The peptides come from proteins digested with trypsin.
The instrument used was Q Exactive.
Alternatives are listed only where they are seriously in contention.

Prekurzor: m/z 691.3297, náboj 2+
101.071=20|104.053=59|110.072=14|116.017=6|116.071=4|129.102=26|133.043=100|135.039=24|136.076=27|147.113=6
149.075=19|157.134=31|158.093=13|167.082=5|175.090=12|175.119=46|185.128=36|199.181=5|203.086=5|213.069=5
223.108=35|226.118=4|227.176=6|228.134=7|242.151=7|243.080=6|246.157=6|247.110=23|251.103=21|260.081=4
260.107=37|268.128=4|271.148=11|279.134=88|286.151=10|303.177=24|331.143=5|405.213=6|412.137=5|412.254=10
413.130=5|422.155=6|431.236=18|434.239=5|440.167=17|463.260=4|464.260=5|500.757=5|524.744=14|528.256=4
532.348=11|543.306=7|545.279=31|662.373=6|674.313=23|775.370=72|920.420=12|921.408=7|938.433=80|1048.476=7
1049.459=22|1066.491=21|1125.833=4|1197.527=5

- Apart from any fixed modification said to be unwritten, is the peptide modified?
  No, there is none to report.

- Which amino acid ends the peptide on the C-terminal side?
  Arginine, R.

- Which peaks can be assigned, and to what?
  Imm-Q (101.071) | Imm-M (104.053) | Imm-Y (136.076) | a2 (157.134) | y1-NH3 (158.093) | int(AM-CO) (175.090) | y1 (175.119) | b2 (185.128) | int(AM) (203.086) | y2 (246.157) | int(MQ) (260.107) | y3-NH3 (286.151) | y3 (303.177) | int(AMQ) (331.143) | y5 (431.236) | y10-H2O++ (524.744) | y6-NH3 (528.256) | y6 (545.279) | y8 (775.370) | y9-H2O (920.420) | y9-NH3 (921.408) | y9 (938.433) | y10-H2O (1048.476) | y10-NH3 (1049.459) | y10 (1066.491) | y11 (1197.527)

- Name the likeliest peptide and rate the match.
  {"LAMQYTENGAGAR": "near certain, 99%"}